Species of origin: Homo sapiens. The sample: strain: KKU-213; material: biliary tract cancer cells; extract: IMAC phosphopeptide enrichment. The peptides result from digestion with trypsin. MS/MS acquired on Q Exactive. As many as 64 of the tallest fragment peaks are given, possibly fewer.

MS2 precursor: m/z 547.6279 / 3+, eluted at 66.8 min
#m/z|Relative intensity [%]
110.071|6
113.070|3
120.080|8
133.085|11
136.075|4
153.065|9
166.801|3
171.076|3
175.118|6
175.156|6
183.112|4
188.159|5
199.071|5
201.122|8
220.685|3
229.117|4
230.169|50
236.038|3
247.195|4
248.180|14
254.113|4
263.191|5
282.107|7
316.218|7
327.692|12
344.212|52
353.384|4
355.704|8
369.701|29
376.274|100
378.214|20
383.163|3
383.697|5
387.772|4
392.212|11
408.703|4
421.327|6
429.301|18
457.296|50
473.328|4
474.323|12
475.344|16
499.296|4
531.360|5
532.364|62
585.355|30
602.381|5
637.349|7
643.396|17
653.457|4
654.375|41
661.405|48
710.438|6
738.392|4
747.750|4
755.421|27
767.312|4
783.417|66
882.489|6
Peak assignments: 376.27 [y1]; 475.34 [y2]; 532.36 [y3]; 661.41 [y4]; 344.21 [b1]; 457.30 [b2]; 585.36 [b3]; 643.40 [y4-H2O]; 654.38 [b4-H3PO4]; 783.42 [b5-H3PO4]; 882.49 [b6-H3PO4]; 316.22 [a1]; 429.30 [a2]; 201.12 [int. EV-CO]; 229.12 [int. EV]; 230.17 [whole tag]
Best hit: [TMT6plex]-NLQS[Phospho]EVEGVK[TMT6plex]
Reliability: secure
Modifications: a TMT 6/10/11-plex tag on the N-terminus, phosphorylation on S4 and a TMT 6/10/11-plex tag on K10
Formula: C62[13C]8H120N15[15N]2O25P
Calculated monoisotopic mass: 1639.8588 Da
Precursor error: +1.9 ppm
Explained intensity: 65%
Backbone bonds with an ion: 7 of 9
Protein: Vesicle-associated membrane protein 8 (VAMP8, Q9BV40)
Taxon: Homo sapiens
Measured neutral mass: 1639.862 Da